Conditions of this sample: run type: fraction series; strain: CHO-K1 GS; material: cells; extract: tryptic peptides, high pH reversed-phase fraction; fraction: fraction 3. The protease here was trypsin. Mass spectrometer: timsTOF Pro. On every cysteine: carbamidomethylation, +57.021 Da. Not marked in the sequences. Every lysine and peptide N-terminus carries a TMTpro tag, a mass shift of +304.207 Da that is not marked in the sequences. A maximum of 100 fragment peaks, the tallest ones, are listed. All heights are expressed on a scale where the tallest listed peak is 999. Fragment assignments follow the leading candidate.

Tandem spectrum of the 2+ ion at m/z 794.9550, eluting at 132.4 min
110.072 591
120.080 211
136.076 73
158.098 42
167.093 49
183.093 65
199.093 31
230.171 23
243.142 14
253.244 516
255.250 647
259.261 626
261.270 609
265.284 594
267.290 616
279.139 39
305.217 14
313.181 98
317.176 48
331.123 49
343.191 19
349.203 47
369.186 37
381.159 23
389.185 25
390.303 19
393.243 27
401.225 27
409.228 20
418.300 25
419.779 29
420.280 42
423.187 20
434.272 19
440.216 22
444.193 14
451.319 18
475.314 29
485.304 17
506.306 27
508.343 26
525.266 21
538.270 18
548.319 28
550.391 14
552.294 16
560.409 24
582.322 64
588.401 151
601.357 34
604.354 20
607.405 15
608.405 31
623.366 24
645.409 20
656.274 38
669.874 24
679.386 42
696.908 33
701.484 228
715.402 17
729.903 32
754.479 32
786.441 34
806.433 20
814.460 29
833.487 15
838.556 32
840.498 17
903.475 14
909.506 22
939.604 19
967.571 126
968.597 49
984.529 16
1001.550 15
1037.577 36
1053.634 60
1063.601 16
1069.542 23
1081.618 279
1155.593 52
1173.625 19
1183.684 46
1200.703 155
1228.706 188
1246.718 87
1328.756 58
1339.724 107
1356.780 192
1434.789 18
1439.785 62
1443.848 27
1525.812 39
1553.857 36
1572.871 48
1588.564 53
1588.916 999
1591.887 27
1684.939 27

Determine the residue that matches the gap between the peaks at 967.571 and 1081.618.
It works out to 114.047, which fits asparagine (N) (residue mass 114.043).

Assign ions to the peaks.
418.300,b1 +I
475.314,b2 +G
588.401,b3 +I
701.484,b4 +L
838.556,b5 +H
419.779,b5++
967.571,b6 +E
1081.618,b7 +N
1228.706,b8 +F
1356.780,b9 +Q
343.191,y3-H2O
1063.601,b7-H2O
1339.724,b9-NH3
669.874,b9-H2O++
1439.785,b10-H2O
390.303,a1
560.409,a3
1053.634,a7
1200.703,a8
1328.756,a9
786.441,prec-NH3++
110.072,H immonium
120.080,F immonium
305.217,tag ion

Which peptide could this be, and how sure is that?
1. IGILHENFQTL	confident, 98%

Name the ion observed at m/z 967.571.
The peak at m/z 967.571 is assigned to b6, which represents the first 6 residues (IGILHE), charge 1+.